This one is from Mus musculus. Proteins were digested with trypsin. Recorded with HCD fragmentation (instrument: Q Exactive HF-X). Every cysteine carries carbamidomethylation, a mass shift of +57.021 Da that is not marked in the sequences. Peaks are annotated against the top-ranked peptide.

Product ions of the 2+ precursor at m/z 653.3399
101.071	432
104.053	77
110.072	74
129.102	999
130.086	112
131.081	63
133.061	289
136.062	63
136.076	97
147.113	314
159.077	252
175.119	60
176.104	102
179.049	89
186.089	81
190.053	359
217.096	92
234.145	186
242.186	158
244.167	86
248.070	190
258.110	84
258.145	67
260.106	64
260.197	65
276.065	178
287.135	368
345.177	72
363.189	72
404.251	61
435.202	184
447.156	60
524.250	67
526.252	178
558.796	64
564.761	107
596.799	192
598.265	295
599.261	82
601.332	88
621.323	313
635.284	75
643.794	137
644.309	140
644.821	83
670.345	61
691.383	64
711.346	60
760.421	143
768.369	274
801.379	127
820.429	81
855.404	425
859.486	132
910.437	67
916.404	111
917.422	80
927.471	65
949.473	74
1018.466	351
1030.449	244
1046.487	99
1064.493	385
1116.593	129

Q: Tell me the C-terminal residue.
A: K = lysine.

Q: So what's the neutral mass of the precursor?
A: Evaluating 2 × (m/z − 1.00728) gives 1304.665 Da.

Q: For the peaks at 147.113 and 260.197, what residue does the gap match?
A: Observed difference: 113.084. Matching residue: leucine or isoleucine (L/I). Residue mass: 113.084.

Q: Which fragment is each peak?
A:
  104.053 imm M
  129.102 y1-H2O
  130.086 y1-NH3
  147.113 y1
  242.186 b2
  260.197 y2
  596.799 y11(2+)
  598.265 b5-NH3
  644.821 precursor-NH3(2+)
  691.383 y7
  820.429 y8
  949.473 y9
  1046.487 b10
  1064.493 y10

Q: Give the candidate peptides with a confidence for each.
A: LKDEEMSAAAIK (confidence 0.99)
Looks chimeric with: TGQYSGIYGCAK, charge 2, m/z 652.80; its peaks: b2 159.077, b3 287.135, y4 435.202, y6 711.346, y7 768.369, y8 855.404, y9 1018.466